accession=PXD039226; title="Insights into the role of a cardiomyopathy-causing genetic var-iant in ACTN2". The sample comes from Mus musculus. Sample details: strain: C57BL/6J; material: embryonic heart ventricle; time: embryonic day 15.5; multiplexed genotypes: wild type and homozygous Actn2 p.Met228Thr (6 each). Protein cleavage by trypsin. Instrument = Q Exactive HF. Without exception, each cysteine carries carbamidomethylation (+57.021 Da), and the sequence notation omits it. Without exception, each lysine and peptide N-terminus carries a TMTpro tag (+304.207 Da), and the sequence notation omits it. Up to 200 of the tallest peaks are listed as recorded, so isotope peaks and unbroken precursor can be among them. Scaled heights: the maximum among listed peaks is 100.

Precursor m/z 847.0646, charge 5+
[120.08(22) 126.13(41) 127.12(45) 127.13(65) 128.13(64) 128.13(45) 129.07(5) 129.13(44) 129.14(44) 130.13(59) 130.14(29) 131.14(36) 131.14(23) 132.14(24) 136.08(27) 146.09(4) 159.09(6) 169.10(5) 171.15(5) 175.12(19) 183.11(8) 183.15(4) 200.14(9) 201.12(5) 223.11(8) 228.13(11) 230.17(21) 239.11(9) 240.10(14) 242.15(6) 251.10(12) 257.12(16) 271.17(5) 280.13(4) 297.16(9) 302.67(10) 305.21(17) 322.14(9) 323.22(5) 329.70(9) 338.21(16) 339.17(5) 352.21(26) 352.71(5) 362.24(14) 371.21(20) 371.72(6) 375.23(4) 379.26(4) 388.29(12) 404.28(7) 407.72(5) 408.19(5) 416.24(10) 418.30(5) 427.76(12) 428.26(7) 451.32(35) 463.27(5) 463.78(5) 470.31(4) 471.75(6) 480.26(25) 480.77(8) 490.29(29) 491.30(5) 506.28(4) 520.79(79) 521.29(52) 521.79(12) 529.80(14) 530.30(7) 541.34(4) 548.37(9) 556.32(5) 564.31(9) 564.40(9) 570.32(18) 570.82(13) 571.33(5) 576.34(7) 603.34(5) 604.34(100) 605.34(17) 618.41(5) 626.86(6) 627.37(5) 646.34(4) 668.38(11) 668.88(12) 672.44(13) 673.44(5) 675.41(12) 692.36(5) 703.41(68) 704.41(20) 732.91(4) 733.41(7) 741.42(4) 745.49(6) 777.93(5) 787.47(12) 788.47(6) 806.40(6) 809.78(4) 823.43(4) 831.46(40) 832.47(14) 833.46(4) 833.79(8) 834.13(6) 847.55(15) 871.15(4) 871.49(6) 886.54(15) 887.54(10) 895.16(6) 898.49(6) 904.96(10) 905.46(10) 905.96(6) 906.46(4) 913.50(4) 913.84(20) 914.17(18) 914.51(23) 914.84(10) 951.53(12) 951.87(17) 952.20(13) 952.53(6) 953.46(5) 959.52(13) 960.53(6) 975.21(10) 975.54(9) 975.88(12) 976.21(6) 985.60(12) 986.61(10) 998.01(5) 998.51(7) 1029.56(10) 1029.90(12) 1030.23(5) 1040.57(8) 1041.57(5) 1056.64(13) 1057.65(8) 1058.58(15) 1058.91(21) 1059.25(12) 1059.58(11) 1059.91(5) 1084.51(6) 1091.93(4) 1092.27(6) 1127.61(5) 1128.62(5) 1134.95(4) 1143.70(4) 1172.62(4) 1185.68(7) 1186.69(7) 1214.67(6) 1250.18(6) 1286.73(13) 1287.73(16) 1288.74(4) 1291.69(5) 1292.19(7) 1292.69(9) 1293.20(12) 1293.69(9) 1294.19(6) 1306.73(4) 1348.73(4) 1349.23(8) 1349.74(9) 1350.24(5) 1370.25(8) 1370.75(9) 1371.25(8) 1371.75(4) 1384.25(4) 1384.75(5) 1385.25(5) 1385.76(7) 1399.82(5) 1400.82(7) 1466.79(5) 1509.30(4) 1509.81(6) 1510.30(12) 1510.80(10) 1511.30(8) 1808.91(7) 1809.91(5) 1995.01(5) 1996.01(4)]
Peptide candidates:
- GQNVQQVSYAIGALAKSVYEKMFNWMVTR | 99%
Modified residues: only the fixed ones; Chemical formula: C173[13C]21H307N43[15N]6O51S2; Monoisotopic mass: 4230.2904 Da; Precursor error: -0.9 ppm; Bond coverage: 23 of 28; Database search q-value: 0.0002; Order taken from the database: V7-S8, G12-A13, S17-V18, E20-K21, V27-T28
Explained peaks: 120.08 = immonium F, 126.13 = reporter, 127.12 = reporter, 127.13 = reporter, 128.13 = reporter, 128.13 = reporter, 129.13 = reporter, 129.14 = reporter, 130.13 = reporter, 130.14 = reporter, 131.14 = reporter, 131.14 = reporter, 132.14 = reporter, 136.08 = immonium Y, 159.09 = immonium W, 175.12 = y1, 242.15 = int AIG, 305.21 = whole tag, 322.14 = int SYA, 362.24 = b1, 375.23 = y3, 490.29 = b2, 491.30 = b2 iso1, 506.28 = y4, 576.34 = a3, 604.34 = b3, 605.34 = b3 iso1, 675.41 = a4, 692.36 = y5, 703.41 = b4, 704.41 = b4 iso1, 806.40 = y6, 809.78 = y14³⁺, 823.43 = y10²⁺, 831.46 = b5, 832.47 = b5 iso1, 833.46 = y15³⁺, 833.79 = y15³⁺ iso1, 834.13 = y15³⁺ iso2, 871.15 = y16³⁺, 871.49 = y16³⁺ iso1, 904.96 = y11²⁺, 905.46 = y11²⁺ iso1, 905.96 = y11²⁺ iso2, 906.46 = y11²⁺ iso3, 913.84 = y18³⁺, 914.17 = y18³⁺ iso1, 914.51 = y18³⁺ iso2, 914.84 = y18³⁺ iso3, 951.53 = y19³⁺, 951.87 = y19³⁺ iso1, 952.20 = y19³⁺ iso2, 952.53 = y19³⁺ iso3, 953.46 = y7, 959.52 = b6, 960.53 = b6 iso1, 975.21 = y20³⁺, 975.54 = y20³⁺ iso1, 975.88 = y20³⁺ iso2, 976.21 = y20³⁺ iso3, 998.01 = y13²⁺, 998.51 = y13²⁺ iso1, 1029.56 = y21³⁺, 1029.90 = y21³⁺ iso1, 1030.23 = y21³⁺ iso2, 1040.57 = b7-H2O, 1041.57 = b7-H2O iso1, 1058.58 = prec⁴⁺, 1084.51 = y8, 1127.61 = b8-H2O, 1128.62 = b8-H2O iso1, 1349.23 = b20-H2O²⁺, 1349.74 = b20-H2O²⁺ iso1, 1350.24 = b20-H2O²⁺ iso2, 1370.25 = y18²⁺, 1370.75 = y18²⁺ iso1, 1371.25 = y18²⁺ iso2, 1371.75 = y18²⁺ iso3, 1808.91 = y11, 1809.91 = y11 iso1, 1995.01 = y13, 1996.01 = y13 iso1